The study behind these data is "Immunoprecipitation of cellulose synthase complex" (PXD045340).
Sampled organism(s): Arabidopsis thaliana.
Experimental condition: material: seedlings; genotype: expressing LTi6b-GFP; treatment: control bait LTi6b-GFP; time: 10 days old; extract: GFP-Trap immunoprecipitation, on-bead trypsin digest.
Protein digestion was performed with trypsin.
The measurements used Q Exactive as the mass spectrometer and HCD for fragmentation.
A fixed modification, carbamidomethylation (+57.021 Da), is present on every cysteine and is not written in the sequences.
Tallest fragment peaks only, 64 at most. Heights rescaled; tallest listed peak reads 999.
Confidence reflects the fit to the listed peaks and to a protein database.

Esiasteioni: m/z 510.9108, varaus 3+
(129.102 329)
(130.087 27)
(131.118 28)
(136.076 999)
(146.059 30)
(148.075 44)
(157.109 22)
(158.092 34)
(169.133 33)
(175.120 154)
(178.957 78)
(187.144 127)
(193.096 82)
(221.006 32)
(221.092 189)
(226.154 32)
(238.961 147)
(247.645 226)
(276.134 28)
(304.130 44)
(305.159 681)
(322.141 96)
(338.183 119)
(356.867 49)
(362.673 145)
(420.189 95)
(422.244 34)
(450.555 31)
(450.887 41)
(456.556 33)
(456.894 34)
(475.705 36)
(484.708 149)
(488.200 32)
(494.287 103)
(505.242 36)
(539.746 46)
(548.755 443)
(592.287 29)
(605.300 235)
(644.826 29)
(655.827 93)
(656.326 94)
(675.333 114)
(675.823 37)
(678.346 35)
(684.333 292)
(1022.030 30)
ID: YGTIKEDDDRYR
Confidence: 99%
Other contenders: none
Formula: C65H99N19O24
Mass error: -0.3 ppm
Matched intensity: 80%
Cleavages seen: 11 of 11
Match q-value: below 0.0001
Neutral mass: 1529.711 Da
Residues the ladder does not order: none
Matched peaks:
136.076 imm. Y
157.109 y1-H2O+
158.092 y1-NH3+
175.120 y1+
193.096 a2+
221.092 b2+
247.645 y3++
304.130 b3-H2O+
305.159 y4++
322.141 b3+
338.183 y2+
362.673 y5++
420.189 y6++
456.556 y11+++
456.894 y11+++ isotope
475.705 y7-H2O++
484.708 y7++
488.200 internal KEDD
494.287 y3+
505.242 parent-NH3+++
539.746 y8-H2O++
548.755 y8++
592.287 y4-NH3+
605.300 y9++
655.827 y10++
656.326 y10++ isotope
675.333 b6-NH3+
675.823 y11-NH3++
684.333 y11++